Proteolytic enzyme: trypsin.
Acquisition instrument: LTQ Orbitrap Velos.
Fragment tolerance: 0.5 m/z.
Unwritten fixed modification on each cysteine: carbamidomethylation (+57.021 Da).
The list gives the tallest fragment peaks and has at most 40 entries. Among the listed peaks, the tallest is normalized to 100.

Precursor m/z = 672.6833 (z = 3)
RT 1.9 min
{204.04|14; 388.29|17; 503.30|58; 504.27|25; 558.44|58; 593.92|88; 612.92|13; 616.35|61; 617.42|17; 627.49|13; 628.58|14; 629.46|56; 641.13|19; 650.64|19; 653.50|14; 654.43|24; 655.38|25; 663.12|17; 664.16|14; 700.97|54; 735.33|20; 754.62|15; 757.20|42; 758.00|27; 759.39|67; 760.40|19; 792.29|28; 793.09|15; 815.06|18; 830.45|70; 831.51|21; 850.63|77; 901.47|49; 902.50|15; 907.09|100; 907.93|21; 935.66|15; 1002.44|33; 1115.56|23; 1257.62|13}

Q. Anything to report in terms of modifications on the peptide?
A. Yes: methylation on E14.

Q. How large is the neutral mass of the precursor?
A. M = (m/z − 1.00728) × 3 = 2015.028 Da.

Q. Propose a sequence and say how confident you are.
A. FADVACAGPLLAAE(me)LDALGK
Probability correct: 0.90

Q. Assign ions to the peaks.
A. 907.09 is b18++; 593.92 is b12++; 850.63 is b17++; 830.45 is y8; 759.39 is y7; 616.35 is y6; 503.30 is y5; 558.44 is b11++; 629.46 is b13++; 700.97 is b14++; 901.47 is y9; 757.20 is y15++ or b15++; 1002.44 is b10; 792.29 is b8; 1115.56 is b11; 831.51 is y8 isotope; 735.33 is b7; 760.40 is y7 isotope; 815.06 is b16++; 388.29 is y4; 617.42 is y6 isotope; 935.66 is b19++; 902.50 is y9 isotope; 204.04 is y2; 1257.62 is b13; 612.92 is y12++

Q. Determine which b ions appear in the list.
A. b7, b8, b10, b11, b12, b13, b14, b16, b17, b18 and b19.

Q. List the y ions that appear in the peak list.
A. y2, y4, y5, y6, y7, y8, y9 and y12.

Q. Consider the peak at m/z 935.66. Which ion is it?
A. The annotation at m/z 935.66 is b19++, which stands for the first 19 residues (FADVACAGPLLAAELDALG), charge 2+.